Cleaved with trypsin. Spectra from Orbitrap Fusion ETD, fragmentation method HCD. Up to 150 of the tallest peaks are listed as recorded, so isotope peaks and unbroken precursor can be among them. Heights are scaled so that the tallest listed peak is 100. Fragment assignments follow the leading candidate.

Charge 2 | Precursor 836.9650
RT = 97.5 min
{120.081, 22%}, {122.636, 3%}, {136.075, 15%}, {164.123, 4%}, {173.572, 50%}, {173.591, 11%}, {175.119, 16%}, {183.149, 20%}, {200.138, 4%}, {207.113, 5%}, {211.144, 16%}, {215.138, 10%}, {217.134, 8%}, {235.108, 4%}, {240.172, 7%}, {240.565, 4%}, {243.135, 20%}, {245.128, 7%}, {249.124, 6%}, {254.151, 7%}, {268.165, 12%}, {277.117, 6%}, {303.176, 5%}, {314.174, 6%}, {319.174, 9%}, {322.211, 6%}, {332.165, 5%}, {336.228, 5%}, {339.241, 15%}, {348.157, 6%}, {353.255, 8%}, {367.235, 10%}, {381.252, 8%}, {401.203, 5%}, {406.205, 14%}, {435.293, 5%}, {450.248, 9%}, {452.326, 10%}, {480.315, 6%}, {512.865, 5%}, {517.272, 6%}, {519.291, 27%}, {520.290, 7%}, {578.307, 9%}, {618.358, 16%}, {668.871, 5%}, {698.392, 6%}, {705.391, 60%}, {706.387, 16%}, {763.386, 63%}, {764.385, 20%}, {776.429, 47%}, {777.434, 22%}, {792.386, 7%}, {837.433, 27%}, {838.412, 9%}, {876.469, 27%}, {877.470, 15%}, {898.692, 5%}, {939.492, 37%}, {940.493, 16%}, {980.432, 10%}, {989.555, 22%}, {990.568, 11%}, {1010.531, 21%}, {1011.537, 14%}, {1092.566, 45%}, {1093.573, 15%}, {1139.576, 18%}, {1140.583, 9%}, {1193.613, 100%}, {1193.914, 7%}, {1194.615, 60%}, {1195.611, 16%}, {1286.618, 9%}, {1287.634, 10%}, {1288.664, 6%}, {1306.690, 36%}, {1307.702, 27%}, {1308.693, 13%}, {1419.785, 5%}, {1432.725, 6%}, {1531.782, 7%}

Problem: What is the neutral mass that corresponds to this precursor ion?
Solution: The m/z less the proton mass (1.00728), all multiplied by 2, is 1671.915 Da.

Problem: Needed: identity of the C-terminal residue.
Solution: Arginine, written R.

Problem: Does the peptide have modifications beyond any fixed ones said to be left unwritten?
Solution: No, none.

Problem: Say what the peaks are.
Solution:
m/z 175.119: y1 +R
m/z 303.176: y2 +Q
m/z 450.248: y3 +F
m/z 578.307: y4 +Q
m/z 763.386: y6 +GQ
m/z 876.469: y7 +L
m/z 989.555: y8 +L
m/z 1092.566: y9 +C
m/z 1193.613: y10 +T
m/z 1306.690: y11 +L
m/z 1419.785: y12 +L
m/z 254.151: b3 +VGP
m/z 367.235: b4 +L
m/z 480.315: b5 +L
m/z 339.241: a4
m/z 452.326: a5
m/z 268.165: int(GPL)
m/z 381.252: int(GPLL)
m/z 120.081: imm F
m/z 764.385: y6 M+1
m/z 877.470: y7 M+1
m/z 1093.573: y9 M+1
m/z 1194.615: y10 M+1
m/z 1195.611: y10 M+2
m/z 1307.702: y11 M+1

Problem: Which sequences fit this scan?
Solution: VGPLLTCLLGQQFQR [secure]

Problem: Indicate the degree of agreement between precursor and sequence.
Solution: The mass error is +1.4 ppm, as the calculated m/z is 836.9638.